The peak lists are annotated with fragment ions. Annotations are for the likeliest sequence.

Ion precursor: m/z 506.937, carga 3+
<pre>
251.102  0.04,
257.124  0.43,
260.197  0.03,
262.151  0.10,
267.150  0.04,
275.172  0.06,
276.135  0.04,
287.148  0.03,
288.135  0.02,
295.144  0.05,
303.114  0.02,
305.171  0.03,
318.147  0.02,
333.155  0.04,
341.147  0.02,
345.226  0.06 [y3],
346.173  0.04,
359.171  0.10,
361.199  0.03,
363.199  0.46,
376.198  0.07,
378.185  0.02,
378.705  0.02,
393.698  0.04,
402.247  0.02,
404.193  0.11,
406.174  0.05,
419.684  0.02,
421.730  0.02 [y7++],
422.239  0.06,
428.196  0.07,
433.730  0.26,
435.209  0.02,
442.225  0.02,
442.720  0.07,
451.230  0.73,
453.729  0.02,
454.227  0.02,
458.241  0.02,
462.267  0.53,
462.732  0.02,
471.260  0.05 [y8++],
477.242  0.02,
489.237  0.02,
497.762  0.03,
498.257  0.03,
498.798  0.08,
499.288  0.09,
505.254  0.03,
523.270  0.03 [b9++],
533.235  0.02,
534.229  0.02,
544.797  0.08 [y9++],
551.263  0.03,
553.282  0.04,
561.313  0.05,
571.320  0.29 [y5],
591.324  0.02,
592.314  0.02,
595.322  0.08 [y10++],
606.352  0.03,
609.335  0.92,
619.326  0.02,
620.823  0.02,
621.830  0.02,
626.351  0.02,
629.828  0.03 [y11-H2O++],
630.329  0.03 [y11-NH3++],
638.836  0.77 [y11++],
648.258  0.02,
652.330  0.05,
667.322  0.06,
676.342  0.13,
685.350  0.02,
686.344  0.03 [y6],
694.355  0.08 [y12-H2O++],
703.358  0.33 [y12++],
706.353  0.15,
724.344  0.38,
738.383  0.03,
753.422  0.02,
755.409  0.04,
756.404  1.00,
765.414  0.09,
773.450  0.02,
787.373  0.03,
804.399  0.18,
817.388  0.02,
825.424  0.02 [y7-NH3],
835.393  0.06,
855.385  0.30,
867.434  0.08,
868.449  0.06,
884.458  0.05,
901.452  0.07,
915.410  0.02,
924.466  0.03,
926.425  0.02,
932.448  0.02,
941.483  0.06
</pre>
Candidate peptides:
* LESTFVRDPELGR, probability 0.99
Bonds covered: 10 of 12
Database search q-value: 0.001
Source protein: DNA/RNA non-specific endonuclease (MXAN_5693, Q1D0J2)
Protein positions: 270-282
Taxon: Myxococcus xanthus
Observed mass: 1517.789 Da
Order taken from the database: L11-R13
Looks chimeric with: AGQFFVTSR (2+, m/z 506.76): b3 257.12, y2 262.15, y3 363.20, b4 404.19, y4 462.27, b5 551.26, y5 609.34, y6 756.40, y7 884.46, y8 941.48

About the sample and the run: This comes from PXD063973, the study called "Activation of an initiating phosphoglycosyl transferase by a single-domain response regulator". organism=Myxococcus xanthus DK 1622. Recorded for this sample: strain: DK1622 background; material: cells. Digestion was done with trypsin. MS/MS on Orbitrap Exploris 480, fragmentation by HCD.